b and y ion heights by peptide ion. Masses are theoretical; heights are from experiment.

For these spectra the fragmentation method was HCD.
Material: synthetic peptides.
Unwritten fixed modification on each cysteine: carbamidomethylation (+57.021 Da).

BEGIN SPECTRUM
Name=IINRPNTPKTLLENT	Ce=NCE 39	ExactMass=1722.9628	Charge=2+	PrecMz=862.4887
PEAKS
pk 120.066 8 "y1"
pk 227.175 39 "b2"
pk 234.108 14 "y2"
pk 341.218 7 "b3"
pk 363.151 2 "y3"
pk 405.235 10 "b7++"
pk 453.761 3 "b8++"
pk 497.319 52 "b4"
pk 517.809 5 "b9++"
pk 568.333 52 "b10++"
pk 624.875 10 "b11++"
pk 681.417 3 "b12++"
pk 708.415 31 "b6"
pk 749.405 2 "y13++"
pk 809.463 100 "b7"
pk 906.516 7 "b8"
pk 1034.611 32 "b9"
pk 1135.658 21 "b10"
pk 1248.742 10 "b11"
pk 1361.826 3 "b12"
pk 1490.869 3 "b13"
pk 1497.802 2 "y13"
END SPECTRUM

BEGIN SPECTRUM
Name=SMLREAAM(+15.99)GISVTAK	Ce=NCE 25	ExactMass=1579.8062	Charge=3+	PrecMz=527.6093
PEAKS
pk 147.113 9 "y1"
pk 218.150 4 "y2"
pk 219.080 16 "b2"
pk 309.695 1 "y6++"
pk 319.198 7 "y3"
pk 332.164 1 "b3"
pk 344.676 5 "b6++"
pk 380.195 7 "b7++"
pk 411.723 16 "y8++"
pk 418.266 4 "y4"
pk 447.242 5 "y9++"
pk 453.712 12 "b8++"
pk 482.223 13 "b9++"
pk 488.265 3 "b4"
pk 505.298 57 "y5"
pk 538.765 1 "b10++"
pk 582.281 1 "b11++"
pk 617.308 2 "b5"
pk 618.382 7 "y6"
pk 625.332 14 "y12++"
pk 675.404 54 "y7"
pk 681.874 100 "y13++"
pk 688.345 16 "b6"
pk 717.858 1 "b14++"
pk 747.394 6 "y14++"
pk 759.382 35 "b7"
pk 822.439 10 "y8"
pk 893.476 3 "y9"
pk 906.417 5 "b8"
pk 963.439 13 "b9"
END SPECTRUM

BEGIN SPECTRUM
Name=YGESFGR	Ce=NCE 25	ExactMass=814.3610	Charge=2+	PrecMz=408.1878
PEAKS
pk 175.119 2 "y1"
pk 221.092 26 "b2"
pk 232.140 7 "y2"
pk 350.135 5 "b3"
pk 379.209 11 "y3"
pk 437.167 2 "b4"
pk 466.241 39 "y4"
pk 595.283 39 "y5"
pk 652.305 100 "y6"
END SPECTRUM

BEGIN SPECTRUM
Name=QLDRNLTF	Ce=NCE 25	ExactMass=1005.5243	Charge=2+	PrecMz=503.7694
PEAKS
pk 166.086 100 "y1"
pk 242.150 11 "b2"
pk 267.134 84 "y2"
pk 314.164 2 "b5++"
pk 370.706 30 "b6++"
pk 421.230 55 "b7++"
pk 513.278 5 "b4"
pk 627.321 9 "b5"
pk 650.362 9 "y5"
pk 740.405 66 "b6"
pk 765.389 52 "y6"
pk 841.453 45 "b7"
pk 878.473 11 "y7"
END SPECTRUM

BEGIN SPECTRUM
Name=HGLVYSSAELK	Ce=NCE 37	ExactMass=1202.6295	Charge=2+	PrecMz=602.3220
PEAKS
pk 147.113 52 "y1"
pk 195.088 100 "b2"
pk 260.197 47 "y2"
pk 285.655 3 "b5++"
pk 308.172 55 "b3"
pk 389.239 11 "y3"
pk 399.206 4 "y7++"
pk 407.240 41 "b4"
pk 460.277 9 "y4"
pk 547.309 12 "y5"
pk 570.303 17 "b5"
pk 634.341 16 "y6"
pk 657.336 8 "b6"
pk 744.367 9 "b7"
pk 797.404 30 "y7"
pk 815.405 15 "b8"
pk 896.472 11 "y8"
pk 944.447 22 "b9"
pk 1009.556 6 "y9"
pk 1057.531 2 "b10"
pk 1066.578 16 "y10"
END SPECTRUM

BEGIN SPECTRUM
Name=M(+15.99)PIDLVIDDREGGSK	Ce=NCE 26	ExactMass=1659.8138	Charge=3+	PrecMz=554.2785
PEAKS
pk 147.113 4 "y1"
pk 245.095 12 "b2"
pk 317.169 8 "y6++"
pk 358.180 17 "b3"
pk 374.683 100 "y7++"
pk 432.196 8 "y8++"
pk 477.230 12 "y5"
pk 488.738 62 "y9++"
pk 538.273 92 "y10++"
pk 586.291 4 "b5"
pk 594.815 29 "y11++"
pk 652.328 75 "y12++"
pk 685.359 8 "b6"
pk 708.870 54 "y13++"
pk 714.345 4 "b13++"
pk 748.358 4 "y7"
pk 757.396 62 "y14++"
pk 863.385 8 "y8"
pk 913.470 8 "b8"
pk 976.469 8 "y9"
END SPECTRUM

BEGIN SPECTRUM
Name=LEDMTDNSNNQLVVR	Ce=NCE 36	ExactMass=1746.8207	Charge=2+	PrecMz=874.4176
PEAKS
pk 175.119 47 "y1"
pk 243.134 39 "b2"
pk 274.187 46 "y2"
pk 358.161 100 "b3"
pk 373.256 40 "y3"
pk 486.340 28 "y4"
pk 614.398 15 "y5"
pk 728.441 21 "y6"
pk 842.484 30 "y7"
pk 929.516 45 "y8"
pk 1043.559 63 "y9"
pk 1158.586 52 "y10"
pk 1259.634 54 "y11"
pk 1390.674 13 "y12"
pk 1505.701 15 "y13"
END SPECTRUM

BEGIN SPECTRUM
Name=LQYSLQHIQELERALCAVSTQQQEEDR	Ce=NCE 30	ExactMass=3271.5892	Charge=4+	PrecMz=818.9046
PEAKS
pk 175.119 29 "y1"
pk 242.150 100 "b2"
pk 290.146 20 "y2"
pk 402.678 2 "y6++"
pk 405.213 8 "b3"
pk 419.188 22 "y3"
pk 466.707 4 "y7++"
pk 492.245 5 "b4"
pk 517.231 6 "y8++"
pk 548.231 36 "y4"
pk 560.747 2 "y9++"
pk 620.820 1 "b10++"
pk 661.675 6 "b16+++"
pk 676.290 56 "y5"
pk 685.354 8 "b17+++"
pk 733.388 4 "b6"
pk 747.388 5 "b19+++"
pk 804.348 72 "y6"
pk 819.934 23 "b13++"
pk 847.410 8 "y21+++"
pk 855.452 11 "b14++"
pk 870.447 12 "b7"
pk 895.926 6 "y15++"
pk 911.994 12 "b15++"
pk 932.407 35 "y7"
pk 952.143 2 "b24+++"
pk 956.802 11 "y24+++"
pk 960.447 5 "y16++"
pk 983.531 9 "b8"
pk 992.009 27 "b16++"
pk 1011.156 52 "y25+++"
pk 1016.989 6 "y17++"
pk 1027.528 64 "b17++"
pk 1033.454 24 "y8"
pk 1077.062 36 "b18++"
pk 1111.589 16 "b9"
pk 1120.487 53 "y9"
pk 1145.540 20 "y19++"
pk 1202.082 15 "y20++"
pk 1219.555 5 "y10"
pk 1270.612 12 "y21++"
pk 1290.592 5 "y11"
pk 1450.623 3 "y12"
END SPECTRUM

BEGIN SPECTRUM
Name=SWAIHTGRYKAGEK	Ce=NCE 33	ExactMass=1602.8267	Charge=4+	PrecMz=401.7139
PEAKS
pk 147.113 38 "y1"
pk 274.119 29 "b2"
pk 276.155 6 "y2"
pk 298.153 1 "b5++"
pk 333.177 13 "y3"
pk 345.156 3 "b3"
pk 382.872 78 "y10+++"
pk 404.214 13 "y4"
pk 420.567 12 "y11+++"
pk 444.246 22 "y12+++"
pk 454.751 14 "y8++"
pk 458.240 3 "b4"
pk 505.275 66 "y9++"
pk 506.272 14 "y13+++"
pk 532.309 6 "y5"
pk 573.804 100 "y10++"
pk 630.346 18 "y11++"
pk 665.865 19 "y12++"
pk 695.372 4 "y6"
pk 908.495 6 "y8"
pk 909.469 3 "b8"
pk 1009.543 12 "y9"
END SPECTRUM

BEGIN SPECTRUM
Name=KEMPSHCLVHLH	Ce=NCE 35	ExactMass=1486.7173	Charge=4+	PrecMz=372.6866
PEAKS
pk 136.078 2 "y3+++"
pk 156.077 100 "y1"
pk 203.614 9 "y3++"
pk 253.148 2 "y4++"
pk 258.145 3 "b2"
pk 269.161 31 "y2"
pk 305.825 4 "y7+++"
pk 355.668 4 "b6++"
pk 367.187 7 "y9+++"
pk 389.185 9 "b3"
pk 389.705 4 "y6++"
pk 406.220 20 "y3"
pk 435.683 4 "b7++"
pk 458.235 13 "y7++"
pk 492.225 1 "b8++"
pk 501.751 10 "y8++"
pk 505.288 8 "y4"
pk 550.277 11 "y9++"
pk 573.270 2 "b5"
pk 618.372 5 "y5"
pk 710.329 2 "b6"
pk 778.403 10 "y6"
pk 915.462 1 "y7"
END SPECTRUM

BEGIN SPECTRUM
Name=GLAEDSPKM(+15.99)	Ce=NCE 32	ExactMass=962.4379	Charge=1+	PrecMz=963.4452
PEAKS
pk 171.113 4 "b2"
pk 242.150 8 "b3"
pk 294.148 18 "y2"
pk 371.193 5 "b4"
pk 391.201 100 "y3"
pk 478.233 25 "y4"
pk 486.219 5 "b5"
pk 573.251 17 "b6"
pk 593.260 11 "y5"
pk 670.304 6 "b7"
pk 722.303 7 "y6"
pk 793.340 7 "y7"
END SPECTRUM